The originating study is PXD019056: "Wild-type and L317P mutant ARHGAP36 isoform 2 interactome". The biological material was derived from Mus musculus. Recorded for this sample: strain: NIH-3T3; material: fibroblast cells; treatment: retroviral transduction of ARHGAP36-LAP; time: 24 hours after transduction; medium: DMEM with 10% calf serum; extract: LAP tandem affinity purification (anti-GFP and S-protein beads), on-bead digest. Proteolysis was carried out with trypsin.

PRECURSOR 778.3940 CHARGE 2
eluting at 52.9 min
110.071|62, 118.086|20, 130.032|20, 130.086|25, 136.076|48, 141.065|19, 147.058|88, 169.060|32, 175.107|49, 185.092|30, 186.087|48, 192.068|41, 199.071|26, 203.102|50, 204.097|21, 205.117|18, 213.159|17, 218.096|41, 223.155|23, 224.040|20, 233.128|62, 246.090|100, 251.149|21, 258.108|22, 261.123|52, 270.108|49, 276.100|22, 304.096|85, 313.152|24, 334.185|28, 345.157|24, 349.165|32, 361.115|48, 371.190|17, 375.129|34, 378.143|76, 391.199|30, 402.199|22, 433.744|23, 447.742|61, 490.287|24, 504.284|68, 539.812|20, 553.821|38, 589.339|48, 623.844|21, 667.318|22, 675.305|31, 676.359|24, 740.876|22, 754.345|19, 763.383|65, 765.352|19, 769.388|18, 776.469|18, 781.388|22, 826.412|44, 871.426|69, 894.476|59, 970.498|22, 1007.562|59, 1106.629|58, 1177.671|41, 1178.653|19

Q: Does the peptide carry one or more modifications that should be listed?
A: Reportable modification: yes; propionamide on C12.

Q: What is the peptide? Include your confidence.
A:
  TTQANKHIIVAC[+71.0371]EG, 99%

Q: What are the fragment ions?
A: 203.102 [b2] | 402.199 [b4] | 781.388 [b7] | 391.199 [b7²⁺] | 894.476 [b8] | 447.742 [b8²⁺] | 1007.562 [b9] | 504.284 [b9²⁺] | 1106.629 [b10] | 553.821 [b10²⁺] | 1177.671 [b11] | 589.339 [b11²⁺] | 676.359 [b12²⁺] | 740.876 [b13²⁺] | 361.115 [y3-H2O] | 185.092 [b2-H2O] | 313.152 [b3-H2O] | 763.383 [b7-H2O] | 175.107 [a2] | 769.388 [parent-H2O²⁺] | 345.157 [internal-VAC[+71.0371]] | 110.071 [imm H]

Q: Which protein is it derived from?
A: Ribonuclease pancreatic (RNASE1, P61823, Bos taurus), residues 125 to 138.

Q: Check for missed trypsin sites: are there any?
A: 1, after K6.